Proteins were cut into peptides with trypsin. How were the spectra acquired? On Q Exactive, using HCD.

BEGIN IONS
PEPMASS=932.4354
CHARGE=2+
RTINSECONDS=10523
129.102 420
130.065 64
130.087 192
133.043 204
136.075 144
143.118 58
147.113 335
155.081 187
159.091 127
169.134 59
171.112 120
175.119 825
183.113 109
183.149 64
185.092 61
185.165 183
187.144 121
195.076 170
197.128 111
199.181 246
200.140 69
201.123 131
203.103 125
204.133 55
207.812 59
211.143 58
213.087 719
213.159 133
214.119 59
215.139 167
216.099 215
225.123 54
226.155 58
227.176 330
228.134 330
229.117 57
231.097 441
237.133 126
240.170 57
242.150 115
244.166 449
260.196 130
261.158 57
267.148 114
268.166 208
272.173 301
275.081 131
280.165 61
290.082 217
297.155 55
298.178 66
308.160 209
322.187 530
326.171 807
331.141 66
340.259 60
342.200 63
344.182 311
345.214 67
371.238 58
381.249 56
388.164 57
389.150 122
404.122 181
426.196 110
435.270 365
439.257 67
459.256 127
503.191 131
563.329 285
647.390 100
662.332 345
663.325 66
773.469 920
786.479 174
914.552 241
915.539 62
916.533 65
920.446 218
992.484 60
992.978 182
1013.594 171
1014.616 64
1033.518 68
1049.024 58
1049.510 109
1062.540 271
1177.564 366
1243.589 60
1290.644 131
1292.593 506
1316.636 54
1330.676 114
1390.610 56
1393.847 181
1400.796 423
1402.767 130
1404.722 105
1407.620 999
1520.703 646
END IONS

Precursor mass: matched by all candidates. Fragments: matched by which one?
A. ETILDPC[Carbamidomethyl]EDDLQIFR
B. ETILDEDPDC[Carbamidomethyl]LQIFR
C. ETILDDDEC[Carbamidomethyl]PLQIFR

(C)
Ion matches (b and y): 9 for A, 9 for B and 12 for C.

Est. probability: 0.90
Marked peaks: y1 at 175.119, y2 at 322.187, y3 at 435.270, y4 at 563.329, y6 at 773.469, y8 at 1062.540, y9 at 1177.564, y10 at 1292.593, y11 at 1407.620, y12 at 1520.703, b2 at 231.097, b3 at 344.182, b2-H2O at 213.087, b3-H2O at 326.171, b4-H2O at 439.257, a2 at 203.103, internal PL-CO at 183.149, internal TI-CO at 187.144, internal TI-H2O at 197.128, internal IL-CO at 199.181, internal LD-CO at 201.123, internal PL at 211.143, internal TI at 215.139, internal IL at 227.176, internal LD at 229.117, internal LQ at 242.150, internal IF at 261.158, internal EC[Carbamidomethyl] at 290.082, internal ILD at 342.200, imm(C(cam)) at 133.043